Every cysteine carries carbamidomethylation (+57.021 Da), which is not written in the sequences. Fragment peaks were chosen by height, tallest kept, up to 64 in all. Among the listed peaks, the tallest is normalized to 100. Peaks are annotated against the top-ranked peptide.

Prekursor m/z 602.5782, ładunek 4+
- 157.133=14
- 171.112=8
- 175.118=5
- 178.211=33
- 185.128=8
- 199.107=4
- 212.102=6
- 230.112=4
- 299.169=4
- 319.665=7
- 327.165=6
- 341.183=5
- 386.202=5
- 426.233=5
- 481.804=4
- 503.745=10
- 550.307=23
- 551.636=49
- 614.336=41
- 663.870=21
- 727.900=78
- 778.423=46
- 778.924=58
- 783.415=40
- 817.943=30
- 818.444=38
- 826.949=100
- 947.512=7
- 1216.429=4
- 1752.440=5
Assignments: 175.118 y1 +R | 550.307 y10^2+ | 614.336 y11^2+ +Q | 663.870 y12^2+ +V | 727.900 y14^2+ +GA | 778.423 y15^2+ +T | 826.949 y16^2+ +P | 551.636 y16^3+ | 185.128 b2 +AL | 817.943 y16-18^2+ | 157.133 a2 | 171.112 internal LG | 199.107 internal PT | 212.102 internal QT-18 | 230.112 internal QT | 299.169 internal LGQ | 327.165 internal PTGA | 386.202 internal QTGV | 426.233 internal PTGAV | 778.924 y15^2+ 13C | 818.444 y16-18^2+ 13C
Hits:
1) ALGQQTGVPTGAVQAVTFHAAARR	highly likely, 90%
Modifications: none
Molecular formula: C104H171N35O31
Error: -1.8 ppm
Explained intensity: 83%
Bond coverage: 8 of 23
Measured neutral mass: 2406.284 Da
Order taken from the database: A1-L2, G3-V8, G11-A12, A15-R23

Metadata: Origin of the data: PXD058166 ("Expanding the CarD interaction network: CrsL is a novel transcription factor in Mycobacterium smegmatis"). The sample was taken from Mycolicibacterium smegmatis. Sample conditions: material: cells; genotype: ApeB-FLAG; treatment: anhydrotetracycline induction; dose: 10 ng/mL anhydrotetracycline; time: exponential phase (6 h); medium: Middlebrook 7H9 with 0.2% glycerol and 0.05% Tween 80; extract: anti-FLAG immunoprecipitation eluate. The digest was prepared with trypsin. Mass spectrometer: Orbitrap Fusion Lumos. Fragmentation method: HCD.